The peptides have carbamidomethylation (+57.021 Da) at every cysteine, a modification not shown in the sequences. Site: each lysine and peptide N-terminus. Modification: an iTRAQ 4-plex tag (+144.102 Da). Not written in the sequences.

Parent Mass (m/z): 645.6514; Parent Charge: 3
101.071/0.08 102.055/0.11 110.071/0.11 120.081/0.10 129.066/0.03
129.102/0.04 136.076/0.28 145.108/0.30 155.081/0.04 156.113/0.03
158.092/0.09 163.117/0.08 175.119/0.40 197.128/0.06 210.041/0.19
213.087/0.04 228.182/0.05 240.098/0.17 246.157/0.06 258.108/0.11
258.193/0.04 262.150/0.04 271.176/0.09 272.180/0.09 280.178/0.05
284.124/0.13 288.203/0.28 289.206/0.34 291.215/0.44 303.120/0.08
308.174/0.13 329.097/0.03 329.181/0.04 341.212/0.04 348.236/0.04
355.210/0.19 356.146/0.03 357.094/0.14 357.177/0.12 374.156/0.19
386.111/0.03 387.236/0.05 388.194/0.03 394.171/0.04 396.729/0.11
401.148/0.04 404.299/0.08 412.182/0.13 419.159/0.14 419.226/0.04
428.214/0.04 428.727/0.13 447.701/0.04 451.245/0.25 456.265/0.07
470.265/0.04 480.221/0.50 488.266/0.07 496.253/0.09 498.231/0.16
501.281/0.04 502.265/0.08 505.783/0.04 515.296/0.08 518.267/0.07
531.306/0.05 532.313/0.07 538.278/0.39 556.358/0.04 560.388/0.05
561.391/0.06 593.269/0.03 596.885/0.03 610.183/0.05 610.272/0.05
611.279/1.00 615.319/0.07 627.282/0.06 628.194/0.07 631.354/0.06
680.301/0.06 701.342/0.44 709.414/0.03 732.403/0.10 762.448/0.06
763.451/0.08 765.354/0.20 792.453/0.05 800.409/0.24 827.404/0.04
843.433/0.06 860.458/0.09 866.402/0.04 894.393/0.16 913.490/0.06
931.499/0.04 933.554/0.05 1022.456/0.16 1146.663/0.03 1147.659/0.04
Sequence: TSYDPGEQIVYSCK (confidence 99%)
Modified residues: only the fixed ones; Chemical formula: C79[13C]6H131N19[15N]2O28S; Monoisotopic mass: 1933.9335 Da; Error: -0.6 ppm; Backbone bonds with an ion: 11 of 13; Precursor neutral mass: 1933.932 Da
What each peak is: y1 at 291.215; y2 at 451.245; y3 at 538.278; y4 at 701.342; y5 at 800.409; y6 at 913.490; b1 at 246.157; b3 at 496.253; b4 at 611.279; b6 at 765.354; b7 at 894.393; b8 at 1022.456; b4-H2O at 593.269; a7 at 866.402; int PGE at 284.124; int PGEQ at 412.182; int GEQI at 428.214; imm Q at 101.071; imm E at 102.055; imm Y at 136.076; cleaved tag at 145.108

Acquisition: Source organism: Mus musculus. Sample conditions: material: sperm; itraq mix: Cmtm4 knockout and wild type. enzyme=trypsin. Source instrument: Q Exactive.